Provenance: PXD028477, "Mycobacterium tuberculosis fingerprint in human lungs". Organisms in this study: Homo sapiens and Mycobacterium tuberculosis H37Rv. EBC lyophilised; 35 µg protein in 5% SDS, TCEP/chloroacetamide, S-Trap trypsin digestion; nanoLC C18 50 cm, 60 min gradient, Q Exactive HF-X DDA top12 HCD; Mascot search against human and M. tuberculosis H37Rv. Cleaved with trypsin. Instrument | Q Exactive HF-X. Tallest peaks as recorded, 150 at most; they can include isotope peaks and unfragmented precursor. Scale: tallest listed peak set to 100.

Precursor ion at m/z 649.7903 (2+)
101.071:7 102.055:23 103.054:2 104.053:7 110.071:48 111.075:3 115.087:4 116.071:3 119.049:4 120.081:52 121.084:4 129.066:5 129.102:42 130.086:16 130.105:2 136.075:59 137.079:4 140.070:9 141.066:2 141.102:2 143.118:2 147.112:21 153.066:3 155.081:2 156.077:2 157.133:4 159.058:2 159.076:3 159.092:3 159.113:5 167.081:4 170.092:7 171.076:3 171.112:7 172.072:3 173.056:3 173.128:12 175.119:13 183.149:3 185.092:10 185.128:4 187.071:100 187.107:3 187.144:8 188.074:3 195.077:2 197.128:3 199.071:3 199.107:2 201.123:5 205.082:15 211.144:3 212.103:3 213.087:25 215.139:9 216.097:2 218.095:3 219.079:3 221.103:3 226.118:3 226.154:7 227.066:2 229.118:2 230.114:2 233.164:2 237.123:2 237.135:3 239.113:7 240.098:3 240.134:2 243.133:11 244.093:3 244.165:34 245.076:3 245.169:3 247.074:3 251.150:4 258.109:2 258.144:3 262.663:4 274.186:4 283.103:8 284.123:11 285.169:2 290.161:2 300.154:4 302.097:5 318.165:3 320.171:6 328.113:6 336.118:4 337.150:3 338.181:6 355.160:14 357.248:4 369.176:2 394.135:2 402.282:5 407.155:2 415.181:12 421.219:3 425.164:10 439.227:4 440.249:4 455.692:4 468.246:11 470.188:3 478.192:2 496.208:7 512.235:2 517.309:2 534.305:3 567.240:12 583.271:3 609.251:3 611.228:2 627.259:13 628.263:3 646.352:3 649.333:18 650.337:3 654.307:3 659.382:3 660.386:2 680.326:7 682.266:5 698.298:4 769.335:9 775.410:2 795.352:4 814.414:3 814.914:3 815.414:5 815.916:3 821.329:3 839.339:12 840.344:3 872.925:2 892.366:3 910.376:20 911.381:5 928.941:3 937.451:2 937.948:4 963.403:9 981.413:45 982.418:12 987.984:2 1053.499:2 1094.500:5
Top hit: LGEDPDPDAAIEG
Estimated probability: 99%
Not ruled out: none in contention
Modifications: none
Precursor mass error: -1.0 ppm
Backbone bonds with an ion: 9 of 12
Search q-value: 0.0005
Protein: Prothrombin (F2, P00735)
Protein's organism: Bos taurus
Peak identities: 102.055 = immonium E; 143.118 = a2; 171.112 = b2; 187.071 = y2-H2O; 188.074 = y2-H2O+i; 205.082 = y2; 258.109 = internal DAA; 284.123 = internal PDA; 300.154 = b3; 302.097 = internal GED; 318.165 = y3; 328.113 = internal DPD; 355.160 = internal PDAA; 415.181 = b4; 425.164 = internal DPDP; 468.246 = internal PDAAI; 512.235 = b5; 567.240 = internal PDPDAA; 609.251 = b6-H2O; 627.259 = b6; 628.263 = b6+i; 654.307 = y7-H2O; 769.335 = y8-H2O; 821.329 = b8-H2O; 839.339 = b8; 840.344 = b8+i; 892.366 = b9-H2O; 910.376 = b9; 911.381 = b9+i; 963.403 = b10-H2O; 981.413 = b10; 982.418 = b10+i; 1094.500 = b11